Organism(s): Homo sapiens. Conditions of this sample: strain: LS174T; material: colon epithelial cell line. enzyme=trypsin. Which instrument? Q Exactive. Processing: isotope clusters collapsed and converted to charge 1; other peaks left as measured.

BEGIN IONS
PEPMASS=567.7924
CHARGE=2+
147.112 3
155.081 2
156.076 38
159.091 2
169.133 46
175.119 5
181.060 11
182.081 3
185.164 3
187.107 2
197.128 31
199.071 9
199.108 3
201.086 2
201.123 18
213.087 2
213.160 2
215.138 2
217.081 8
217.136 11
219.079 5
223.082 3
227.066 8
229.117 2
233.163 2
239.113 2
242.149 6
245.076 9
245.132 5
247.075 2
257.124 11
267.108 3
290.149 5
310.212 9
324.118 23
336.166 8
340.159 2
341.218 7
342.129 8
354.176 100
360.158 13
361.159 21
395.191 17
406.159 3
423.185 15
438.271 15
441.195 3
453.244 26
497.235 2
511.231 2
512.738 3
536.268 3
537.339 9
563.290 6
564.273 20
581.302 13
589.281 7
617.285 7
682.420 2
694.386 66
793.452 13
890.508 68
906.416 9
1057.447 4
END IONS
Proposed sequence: EDPVLQVPTH
Conf.: almost certain
Modified residues: none | Theoretical neutral mass: 1133.5717 Da | Matched intensity: 75% | Taxon: Homo sapiens | Order taken from the database: E1-D2
Peak annotations:
156.076 y1
169.133 internal PV-CO
185.164 internal VL-CO
197.128 internal PV
199.108 internal PT
213.087 internal DP
213.160 internal VL
217.081 a2
227.066 b2-H2O
239.113 y2-H2O
242.149 internal LQ
245.076 b2
257.124 y2
310.212 internal PVL
324.118 b3-H2O
336.166 y3-H2O
341.218 internal VLQ
342.129 b3
354.176 y3
423.185 b4-H2O
438.271 internal PVLQ
441.195 b4
453.244 y4
536.268 b5-H2O
537.339 internal PVLQV
563.290 y5-H2O
564.273 y5-NH3
581.302 y5
694.386 y6
793.452 y7
890.508 y8